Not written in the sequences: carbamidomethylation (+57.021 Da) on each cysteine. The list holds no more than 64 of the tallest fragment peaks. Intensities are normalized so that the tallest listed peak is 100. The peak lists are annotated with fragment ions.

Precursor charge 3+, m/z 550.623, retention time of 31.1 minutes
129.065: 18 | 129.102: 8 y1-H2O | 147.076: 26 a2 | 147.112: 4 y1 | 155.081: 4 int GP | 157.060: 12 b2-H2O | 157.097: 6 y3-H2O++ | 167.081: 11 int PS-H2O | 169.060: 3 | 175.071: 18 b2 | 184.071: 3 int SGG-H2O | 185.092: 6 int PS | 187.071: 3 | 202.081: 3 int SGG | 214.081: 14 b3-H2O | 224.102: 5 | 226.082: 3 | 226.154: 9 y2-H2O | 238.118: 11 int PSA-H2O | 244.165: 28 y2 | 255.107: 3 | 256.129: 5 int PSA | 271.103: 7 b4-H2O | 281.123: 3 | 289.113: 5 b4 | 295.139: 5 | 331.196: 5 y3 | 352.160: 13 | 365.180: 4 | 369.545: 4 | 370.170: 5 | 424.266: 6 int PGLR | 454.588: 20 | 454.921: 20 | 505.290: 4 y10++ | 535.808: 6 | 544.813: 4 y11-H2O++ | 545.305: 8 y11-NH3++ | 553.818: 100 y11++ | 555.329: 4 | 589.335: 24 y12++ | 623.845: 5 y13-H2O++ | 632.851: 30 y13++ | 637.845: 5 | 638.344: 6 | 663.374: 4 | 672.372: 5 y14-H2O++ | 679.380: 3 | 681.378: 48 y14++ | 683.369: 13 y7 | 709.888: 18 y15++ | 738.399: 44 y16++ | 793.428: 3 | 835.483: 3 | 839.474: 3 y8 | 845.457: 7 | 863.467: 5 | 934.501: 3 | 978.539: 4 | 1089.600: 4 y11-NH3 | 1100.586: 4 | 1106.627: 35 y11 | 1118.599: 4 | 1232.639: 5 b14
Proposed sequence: SSGGPSAPGLRPPASSPK
P(correct): 99%
Formula: C70H116N22O24; Theoretical neutral mass: 1648.8533 Da; Organism: Homo sapiens; Measured neutral mass: 1648.847 Da

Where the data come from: In terms of species, the sample is from Homo sapiens. Fragmentation = HCD.